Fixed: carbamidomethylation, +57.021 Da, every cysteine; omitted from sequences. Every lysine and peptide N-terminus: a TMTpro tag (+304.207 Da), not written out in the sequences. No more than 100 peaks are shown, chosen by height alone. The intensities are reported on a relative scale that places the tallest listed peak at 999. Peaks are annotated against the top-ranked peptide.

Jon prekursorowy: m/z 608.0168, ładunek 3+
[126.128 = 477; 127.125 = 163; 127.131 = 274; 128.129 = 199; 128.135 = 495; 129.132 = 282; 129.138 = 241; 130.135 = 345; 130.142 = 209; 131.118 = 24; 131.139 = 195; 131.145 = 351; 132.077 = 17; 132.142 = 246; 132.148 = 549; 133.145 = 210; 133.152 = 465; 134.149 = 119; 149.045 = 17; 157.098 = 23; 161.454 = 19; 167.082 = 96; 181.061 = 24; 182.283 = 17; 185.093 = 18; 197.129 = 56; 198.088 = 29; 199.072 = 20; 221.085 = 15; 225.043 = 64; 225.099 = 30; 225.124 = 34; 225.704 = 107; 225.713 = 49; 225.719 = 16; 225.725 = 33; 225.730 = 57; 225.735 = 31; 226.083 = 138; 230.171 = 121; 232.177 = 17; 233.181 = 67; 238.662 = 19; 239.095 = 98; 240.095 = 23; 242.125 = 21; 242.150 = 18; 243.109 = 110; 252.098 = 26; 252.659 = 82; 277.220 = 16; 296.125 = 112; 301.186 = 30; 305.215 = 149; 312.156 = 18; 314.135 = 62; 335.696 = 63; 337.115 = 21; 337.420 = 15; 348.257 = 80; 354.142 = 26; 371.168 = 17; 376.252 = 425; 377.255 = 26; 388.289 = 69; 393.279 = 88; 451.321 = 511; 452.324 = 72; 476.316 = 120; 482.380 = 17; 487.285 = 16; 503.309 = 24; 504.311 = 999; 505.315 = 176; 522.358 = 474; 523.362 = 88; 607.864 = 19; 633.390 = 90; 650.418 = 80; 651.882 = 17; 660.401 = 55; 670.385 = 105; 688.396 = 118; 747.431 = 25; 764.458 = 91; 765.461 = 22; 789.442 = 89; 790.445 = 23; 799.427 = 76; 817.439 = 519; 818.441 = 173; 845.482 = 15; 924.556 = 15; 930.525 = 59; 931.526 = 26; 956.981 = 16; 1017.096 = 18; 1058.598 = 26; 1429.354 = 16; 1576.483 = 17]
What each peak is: 451.321 y1, 522.358 y2, 650.418 y3, 764.458 y4, 503.309 y6++, 376.252 b1, 504.311 b2, 688.396 b4, 817.439 b5, 930.525 b6, 633.390 y3-NH3, 747.431 y4-NH3, 487.285 b2-NH3, 670.385 b4-H2O, 799.427 b5-H2O, 348.257 a1, 476.316 a2, 660.401 a4, 789.442 a5, 157.098 internal PS-CO, 167.082 internal PS-H2O, 185.093 internal PS, 242.150 internal IQ, 243.109 internal QN, 296.125 internal PSE-H2O, 314.135 internal PSE, 371.168 internal QNQ, 305.215 whole tag, 126.128 tag reporter, 127.125 tag reporter, 127.131 tag reporter, 128.129 tag reporter, 128.135 tag reporter, 129.132 tag reporter, 129.138 tag reporter, 130.135 tag reporter, 130.142 tag reporter, 131.139 tag reporter, 131.145 tag reporter, 132.142 tag reporter, 132.148 tag reporter, 133.145 tag reporter, 133.152 tag reporter, 134.149 tag reporter, 377.255 b1 M+1, 452.324 y1 M+1, 505.315 b2 M+1, 523.362 y2 M+1, 765.461 y4 M+1, 790.445 a5 M+1, 818.441 b5 M+1, 931.526 b6 M+1
What it could be:
1) AQPSEIQNQAK - high
Modified residues: only the fixed ones | Chemical formula: C66[13C]14H134N18[15N]4O25 | Cleavages seen: 9 of 10 | Protein match: Apolipoprotein A-II (Apoa2, P04638) | Position in protein: 52-62 | Precursor neutral mass: 1821.029 Da | Stretches of unproven order: P3-S4

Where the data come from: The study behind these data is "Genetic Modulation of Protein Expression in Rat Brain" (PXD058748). Sample: Rattus norvegicus. Recorded for this sample: material: whole brain. Digestion: trypsin. Mass spectrometer: Orbitrap Fusion. Fragmentation method: HCD.